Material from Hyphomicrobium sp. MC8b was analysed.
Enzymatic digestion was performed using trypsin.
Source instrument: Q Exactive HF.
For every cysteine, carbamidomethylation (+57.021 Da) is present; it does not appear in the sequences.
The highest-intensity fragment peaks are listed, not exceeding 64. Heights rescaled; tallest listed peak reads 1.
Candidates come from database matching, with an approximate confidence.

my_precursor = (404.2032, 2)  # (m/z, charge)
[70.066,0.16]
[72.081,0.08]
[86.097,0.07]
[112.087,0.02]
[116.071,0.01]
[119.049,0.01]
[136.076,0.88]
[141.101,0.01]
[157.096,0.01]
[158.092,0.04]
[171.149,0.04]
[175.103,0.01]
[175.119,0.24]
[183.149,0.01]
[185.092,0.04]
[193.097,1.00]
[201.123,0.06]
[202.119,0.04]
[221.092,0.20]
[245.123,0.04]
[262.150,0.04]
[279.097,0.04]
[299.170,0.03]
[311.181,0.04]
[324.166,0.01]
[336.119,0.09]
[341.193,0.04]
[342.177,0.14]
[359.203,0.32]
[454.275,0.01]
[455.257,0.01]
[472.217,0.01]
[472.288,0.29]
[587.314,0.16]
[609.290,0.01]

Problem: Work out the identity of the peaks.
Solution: 193.10 [a(2)+], 136.08 [immonium Y], 359.20 [y(3)+], 472.29 [y(4)+], 175.12 [y(1)+], 221.09 [b(2)+], 587.31 [y(5)+], 70.07 [immonium P], 342.18 [y(3)-NH3+], 336.12 [b(3)+], 86.10 [immonium L/I], 279.10 [internal-YD], 245.12 [y(2)-NH3+], 158.09 [y(1)-NH3+], 341.19 [y(3)-H2O+], 262.15 [y(2)+], 185.09 [internal-PS], 112.09 [immonium R-NH3], 455.26 [y(4)-NH3+], 157.10 [internal-PS-CO], 454.28 [y(4)-H2O+]

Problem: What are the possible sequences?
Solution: GYDLPSR (99%)

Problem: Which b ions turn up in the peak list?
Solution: b2 and b3.

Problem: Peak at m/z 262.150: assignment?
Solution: The signal at m/z 262.150 corresponds to y(2)+, namely the last 2 residues (SR), charge 1+.

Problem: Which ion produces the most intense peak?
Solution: What appears at m/z 193.097 is a(2)+, namely the first 2 residues (GY), charge 1+, minus CO.